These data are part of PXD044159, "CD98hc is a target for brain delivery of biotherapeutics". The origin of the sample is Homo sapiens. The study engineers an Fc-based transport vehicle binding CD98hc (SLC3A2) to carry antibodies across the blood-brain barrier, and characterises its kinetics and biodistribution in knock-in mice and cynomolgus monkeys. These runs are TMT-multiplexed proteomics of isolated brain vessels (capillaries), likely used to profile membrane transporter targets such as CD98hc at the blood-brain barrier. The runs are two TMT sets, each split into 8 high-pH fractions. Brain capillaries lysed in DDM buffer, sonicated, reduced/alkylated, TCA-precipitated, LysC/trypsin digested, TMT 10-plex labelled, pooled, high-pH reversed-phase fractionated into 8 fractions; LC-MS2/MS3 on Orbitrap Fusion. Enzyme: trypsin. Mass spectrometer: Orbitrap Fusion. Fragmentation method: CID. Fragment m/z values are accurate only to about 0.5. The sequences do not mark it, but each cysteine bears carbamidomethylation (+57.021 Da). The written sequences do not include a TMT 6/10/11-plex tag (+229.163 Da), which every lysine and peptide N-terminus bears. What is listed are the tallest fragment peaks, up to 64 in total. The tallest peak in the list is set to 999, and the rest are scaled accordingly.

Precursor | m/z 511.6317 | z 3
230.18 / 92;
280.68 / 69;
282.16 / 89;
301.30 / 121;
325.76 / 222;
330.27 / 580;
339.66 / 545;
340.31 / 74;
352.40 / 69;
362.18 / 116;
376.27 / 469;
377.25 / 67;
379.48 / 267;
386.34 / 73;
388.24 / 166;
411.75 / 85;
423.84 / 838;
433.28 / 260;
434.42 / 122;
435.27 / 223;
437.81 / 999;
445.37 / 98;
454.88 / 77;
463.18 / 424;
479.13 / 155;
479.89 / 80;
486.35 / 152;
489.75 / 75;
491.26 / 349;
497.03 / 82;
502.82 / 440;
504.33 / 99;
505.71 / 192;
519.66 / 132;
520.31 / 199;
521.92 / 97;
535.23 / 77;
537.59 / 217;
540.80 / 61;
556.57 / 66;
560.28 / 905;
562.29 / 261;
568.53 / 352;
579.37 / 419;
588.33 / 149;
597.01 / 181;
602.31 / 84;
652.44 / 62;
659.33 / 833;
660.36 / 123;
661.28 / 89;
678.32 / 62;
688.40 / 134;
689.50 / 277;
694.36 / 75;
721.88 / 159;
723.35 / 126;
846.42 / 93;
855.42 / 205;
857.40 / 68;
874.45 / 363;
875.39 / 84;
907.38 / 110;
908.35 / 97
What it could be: {"RYEPVPADK": "99%"}
PTMs: only the fixed ones
Elemental formula: C64[13C]8H115N15[15N]2O19
Monoisotopic mass: 1531.8764 Da
Precursor error: -2.1 ppm
Explained intensity: 43%
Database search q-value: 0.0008
Organism: Homo sapiens
Observed mass: 1531.873 Da
Order not shown by the fragments: Y2-E3
Annotated peaks: 376.27 (y1); 491.26 (y2); 562.29 (y3); 659.33 (y4); 330.27 (y4(2+)); 855.42 (y6); 386.34 (b1); 678.32 (b3); 339.66 (b3(2+)); 388.24 (b4(2+)); 874.45 (b5); 437.81 (b5(2+)); 486.35 (b6(2+)); 521.92 (b7(2+)); 579.37 (b8(2+)); 857.40 (b5-17); 505.71 (parent-18(3+)); 377.25 (y1 isotope); 875.39 (b5 isotope)